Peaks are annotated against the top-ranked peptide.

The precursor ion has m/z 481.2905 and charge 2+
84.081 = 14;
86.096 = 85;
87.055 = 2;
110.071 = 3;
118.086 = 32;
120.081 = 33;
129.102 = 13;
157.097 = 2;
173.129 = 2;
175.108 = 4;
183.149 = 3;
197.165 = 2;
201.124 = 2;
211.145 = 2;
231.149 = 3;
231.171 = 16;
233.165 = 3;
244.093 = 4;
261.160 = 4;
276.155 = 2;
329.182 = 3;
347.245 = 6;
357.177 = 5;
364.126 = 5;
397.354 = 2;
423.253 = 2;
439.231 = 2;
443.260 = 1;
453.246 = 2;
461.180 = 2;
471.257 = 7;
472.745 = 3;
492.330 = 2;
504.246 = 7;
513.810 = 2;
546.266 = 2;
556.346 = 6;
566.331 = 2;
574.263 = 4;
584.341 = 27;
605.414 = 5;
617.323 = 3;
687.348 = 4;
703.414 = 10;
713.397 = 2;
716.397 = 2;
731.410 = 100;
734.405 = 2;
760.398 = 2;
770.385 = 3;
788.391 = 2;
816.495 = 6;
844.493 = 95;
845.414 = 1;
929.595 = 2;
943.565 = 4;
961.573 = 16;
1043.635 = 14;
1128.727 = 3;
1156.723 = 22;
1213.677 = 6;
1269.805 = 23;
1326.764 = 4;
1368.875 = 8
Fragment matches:
118.086 y1
231.171 y2
734.405 y7
471.257 b5
584.341 b6
731.410 b7
844.493 b8
716.397 y7-H2O
211.145 b2-NH3
453.246 b5-H2O
566.331 b6-H2O
713.397 b7-H2O
443.260 a5
556.346 a6
703.414 a7
816.495 a8
961.573 parent
233.165 internal IF-CO
244.093 internal AGD
261.160 internal IF
357.177 internal AGDI
84.081 K-NH3 immonium
86.096 L/I immonium
120.081 F immonium
Matches:
* KVAGDIFLV (confidence 0.99)
PTMs: none | Theoretical neutral mass: 960.5644 Da | Intensity explained: 72% | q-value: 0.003 | Order taken from the database: K1-V2, A3-D5

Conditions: This sample is of Homo sapiens origin. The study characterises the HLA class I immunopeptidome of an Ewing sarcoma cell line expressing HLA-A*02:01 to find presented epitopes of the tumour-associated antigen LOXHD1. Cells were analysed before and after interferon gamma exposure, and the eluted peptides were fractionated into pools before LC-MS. Sample conditions: run type: fraction series; strain: SK-N-MC expressing HLA-A*02:01; material: cells; health: Ewing sarcoma; treatment: untreated; extract: HLA class I peptides (bb7.2 immunoprecipitation); fraction: 10. Proteolytic digestion was not part of the sample preparation. Instrument of acquisition: Orbitrap Fusion.